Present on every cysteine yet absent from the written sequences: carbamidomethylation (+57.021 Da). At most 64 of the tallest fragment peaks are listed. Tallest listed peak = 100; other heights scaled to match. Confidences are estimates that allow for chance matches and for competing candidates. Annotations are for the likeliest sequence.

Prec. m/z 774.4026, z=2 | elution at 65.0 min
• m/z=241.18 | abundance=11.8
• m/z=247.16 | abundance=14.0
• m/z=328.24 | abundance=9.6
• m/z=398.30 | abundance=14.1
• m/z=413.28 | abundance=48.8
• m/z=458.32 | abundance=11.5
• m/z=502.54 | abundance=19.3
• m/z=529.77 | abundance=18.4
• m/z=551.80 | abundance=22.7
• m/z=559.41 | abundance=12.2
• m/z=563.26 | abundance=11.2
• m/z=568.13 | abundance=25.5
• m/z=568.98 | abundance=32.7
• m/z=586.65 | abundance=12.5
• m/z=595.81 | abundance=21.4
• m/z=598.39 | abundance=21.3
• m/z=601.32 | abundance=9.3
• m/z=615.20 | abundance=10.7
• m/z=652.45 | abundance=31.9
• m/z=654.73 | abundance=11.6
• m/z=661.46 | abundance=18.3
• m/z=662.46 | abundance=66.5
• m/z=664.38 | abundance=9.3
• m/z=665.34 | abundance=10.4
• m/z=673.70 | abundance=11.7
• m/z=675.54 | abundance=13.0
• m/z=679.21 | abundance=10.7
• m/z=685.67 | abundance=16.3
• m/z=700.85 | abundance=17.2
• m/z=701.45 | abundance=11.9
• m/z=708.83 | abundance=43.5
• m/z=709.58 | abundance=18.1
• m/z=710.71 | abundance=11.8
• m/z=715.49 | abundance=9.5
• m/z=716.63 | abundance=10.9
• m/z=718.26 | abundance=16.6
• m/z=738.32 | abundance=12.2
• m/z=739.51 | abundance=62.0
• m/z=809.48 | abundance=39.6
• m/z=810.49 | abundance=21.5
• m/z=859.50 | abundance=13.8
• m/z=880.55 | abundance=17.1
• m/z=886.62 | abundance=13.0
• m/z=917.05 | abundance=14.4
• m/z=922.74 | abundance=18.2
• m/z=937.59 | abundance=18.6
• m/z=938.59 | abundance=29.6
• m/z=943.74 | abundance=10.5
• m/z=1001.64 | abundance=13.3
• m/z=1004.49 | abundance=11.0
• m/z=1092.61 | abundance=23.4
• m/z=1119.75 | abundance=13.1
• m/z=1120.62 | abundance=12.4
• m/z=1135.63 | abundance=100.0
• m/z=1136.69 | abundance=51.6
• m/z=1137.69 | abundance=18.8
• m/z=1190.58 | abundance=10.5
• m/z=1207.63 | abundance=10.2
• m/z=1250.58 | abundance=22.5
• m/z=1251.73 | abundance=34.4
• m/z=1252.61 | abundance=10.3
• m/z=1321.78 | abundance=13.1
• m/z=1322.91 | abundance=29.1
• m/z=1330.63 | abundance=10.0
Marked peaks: y2+ (247.16) | y6+ (662.46) | y7+ (809.48) | y8+ (880.55) | y9+ (937.59) | y11+ (1135.63) | y12+ (1250.58) | y13+ (1321.78) | y13++ (661.46) | b4+ (413.28) | b8+ (739.51) | b9+ (886.62) | b10+ (943.74) | y13-H2O++ (652.45) | b14++ or y14-H2O++ (708.83) | y7+ isotope (810.49) | y11+ isotope (1136.69)
Shortlist:
* LLADPTGAFGKETDL (very high)
Modifications: none
Precursor error: +1.8 ppm
Share of listed intensity explained: 45%
Bonds covered: 9 of 14
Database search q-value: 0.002
Neutral mass: 1546.791 Da

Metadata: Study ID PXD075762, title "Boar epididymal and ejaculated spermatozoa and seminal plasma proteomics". Material from Sus scrofa domesticus was analysed. Recorded for this sample: strain: Pietrain; material: epididymal spermatozoa; health: mature fertile; fraction: gel band 19; extract: SDS extraction, SDS-PAGE in-gel tryptic digest. Digestion was done with trypsin. Fragmentation: CID; instrument: LTQ Orbitrap Velos. The fragment scans are low resolution (about ±0.5 m/z).